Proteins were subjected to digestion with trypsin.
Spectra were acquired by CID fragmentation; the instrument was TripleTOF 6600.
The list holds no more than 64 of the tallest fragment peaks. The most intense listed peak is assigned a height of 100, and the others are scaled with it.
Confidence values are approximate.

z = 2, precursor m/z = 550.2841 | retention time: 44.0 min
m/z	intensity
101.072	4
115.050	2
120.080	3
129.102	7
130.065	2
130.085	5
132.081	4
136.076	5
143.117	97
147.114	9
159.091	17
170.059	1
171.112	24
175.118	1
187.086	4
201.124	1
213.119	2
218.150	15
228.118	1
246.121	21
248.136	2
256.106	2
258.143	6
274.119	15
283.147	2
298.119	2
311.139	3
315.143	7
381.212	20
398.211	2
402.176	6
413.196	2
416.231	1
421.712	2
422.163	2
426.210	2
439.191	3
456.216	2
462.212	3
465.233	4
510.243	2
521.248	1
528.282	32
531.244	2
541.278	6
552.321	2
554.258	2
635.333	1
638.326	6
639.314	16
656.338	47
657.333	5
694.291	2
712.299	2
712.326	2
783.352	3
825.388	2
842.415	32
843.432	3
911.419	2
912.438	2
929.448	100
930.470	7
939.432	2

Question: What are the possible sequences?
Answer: GLSWQFYAK
Chance of being right: 99%
Alternatives: n/a

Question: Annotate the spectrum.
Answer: imm F at 120.080 | y1-H2O at 129.102 | y1-NH3 at 130.085 | imm Y at 136.076 | a2 at 143.117 | y1 at 147.114 | imm W at 159.091 | b2 at 171.112 | y2-NH3 at 201.124 | y2 at 218.150 | internal-SW-CO at 246.121 | internal-SW-H2O at 256.106 | b3 at 258.143 | internal-SW at 274.119 | internal-FY at 311.139 | internal-WQ at 315.143 | y3 at 381.212 | internal-SWQ at 402.176 | y6-NH3²⁺ at 413.196 | y6²⁺ at 421.712 | b4-H2O at 426.210 | y7-H2O²⁺ at 456.216 | internal-WQF at 462.212 | y7²⁺ at 465.233 | y4 at 528.282 | precursor-H2O²⁺ at 541.278 | y5-NH3 at 639.314 | y5 at 656.338 | y6-NH3 at 825.388 | y6 at 842.415 | y7 at 929.448

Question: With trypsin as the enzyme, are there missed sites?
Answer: No missed sites.

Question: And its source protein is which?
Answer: peroxidase (G4B88_014973, A0A7J6F093), residues 267 to 275; number of other genes with the same peptide: 3.

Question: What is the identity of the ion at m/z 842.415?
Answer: m/z 842.415 represents y6, namely the last 6 residues (WQFYAK), charge 1+.